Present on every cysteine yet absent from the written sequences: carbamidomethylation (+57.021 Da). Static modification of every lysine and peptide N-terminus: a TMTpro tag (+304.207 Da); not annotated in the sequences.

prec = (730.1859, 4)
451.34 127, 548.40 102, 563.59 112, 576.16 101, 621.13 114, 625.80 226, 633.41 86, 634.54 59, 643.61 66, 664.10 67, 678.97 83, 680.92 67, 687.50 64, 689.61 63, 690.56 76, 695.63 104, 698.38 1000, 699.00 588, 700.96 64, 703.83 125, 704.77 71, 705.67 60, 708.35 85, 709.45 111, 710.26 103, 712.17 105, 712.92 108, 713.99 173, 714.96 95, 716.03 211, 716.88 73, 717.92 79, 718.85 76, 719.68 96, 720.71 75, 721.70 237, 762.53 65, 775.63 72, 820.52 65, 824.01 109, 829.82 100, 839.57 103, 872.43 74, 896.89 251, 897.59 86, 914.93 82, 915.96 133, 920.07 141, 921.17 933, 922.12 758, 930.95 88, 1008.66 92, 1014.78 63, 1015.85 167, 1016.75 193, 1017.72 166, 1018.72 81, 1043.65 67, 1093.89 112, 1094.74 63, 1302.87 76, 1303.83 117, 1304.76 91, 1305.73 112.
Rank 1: QSLVPVDKSDDELKK
Certainty: very high, 99%
Alternatives: none in contention
Modified residues: only the fixed ones | Molecular formula: C105[13C]28H225N23[15N]8O39 | Precursor error: -4.6 ppm | Explained intensity: 11% | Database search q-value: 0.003 | Organism: Homo sapiens | Order taken from the database: Q1-L3, P5-D7, K8-D10, E12-K14
Peaks accounted for: y1+ = 451.34, y4++ = 563.59, y5++ = 621.13, b3+ = 633.41, y12+++ = 762.53, b10++ = 839.57, b11++ = 896.89, b7+ = 1043.65, y11++ = 1093.89

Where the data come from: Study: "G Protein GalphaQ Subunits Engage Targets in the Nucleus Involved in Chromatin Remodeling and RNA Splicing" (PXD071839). Sample from Homo sapiens. Recorded for this sample: strain: HEK293A; material: cells; extract: streptavidin pulldown of biotinylated proteins; multiplexed conditions: Galphaq(Q209L)-TurboID, Galphaq(wild type)-TurboID, TurboID-CaaX control. The protein sample was treated with trypsin for digestion. Fragmentation was carried out by CID, with Orbitrap Fusion as the instrument. Expect fragment mass errors of up to 0.5 m/z.